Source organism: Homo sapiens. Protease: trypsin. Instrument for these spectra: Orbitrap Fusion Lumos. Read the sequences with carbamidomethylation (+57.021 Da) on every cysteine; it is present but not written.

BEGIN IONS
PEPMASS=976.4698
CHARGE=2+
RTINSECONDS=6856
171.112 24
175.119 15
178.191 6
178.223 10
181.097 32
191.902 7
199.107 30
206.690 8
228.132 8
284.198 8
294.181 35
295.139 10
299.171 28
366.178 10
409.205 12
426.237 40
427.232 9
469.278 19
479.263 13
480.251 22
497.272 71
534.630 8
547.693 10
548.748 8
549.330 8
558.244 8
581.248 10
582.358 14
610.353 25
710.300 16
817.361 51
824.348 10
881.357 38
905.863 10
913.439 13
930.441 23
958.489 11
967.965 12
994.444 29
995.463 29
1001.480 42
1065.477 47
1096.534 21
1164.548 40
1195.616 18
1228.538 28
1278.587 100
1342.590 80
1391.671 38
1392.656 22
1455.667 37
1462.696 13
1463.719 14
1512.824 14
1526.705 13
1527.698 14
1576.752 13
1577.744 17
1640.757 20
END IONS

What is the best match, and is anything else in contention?
PTINAINYALGNEM(+15.99)VCR
ID confidence: high, 99%

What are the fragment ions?
175.119,y1
581.248,y4
710.300,y5
824.348,y6
881.357,y7
994.444,y8
1065.477,y9
1228.538,y10
1342.590,y11
1455.667,y12
1526.705,y13
1640.757,y14
199.107,b2
426.237,b4
497.272,b5
610.353,b6
958.489,b9
817.361,y7-CH4SO
930.441,y8-CH4SO
1001.480,y9-CH4SO
1164.548,y10-CH4SO
1278.587,y11-CH4SO
1391.671,y12-CH4SO
1576.752,y14-CH4SO
181.097,b2-H2O
294.181,b3-H2O
409.205,b4-NH3
479.263,b5-H2O
480.251,b5-NH3
171.112,a2
284.198,a3
469.278,a5
582.358,a6
967.965,p-NH3++
228.132,internal IN
299.171,internal INA
1527.698,y13 iso1
1577.744,y14-CH4SO iso1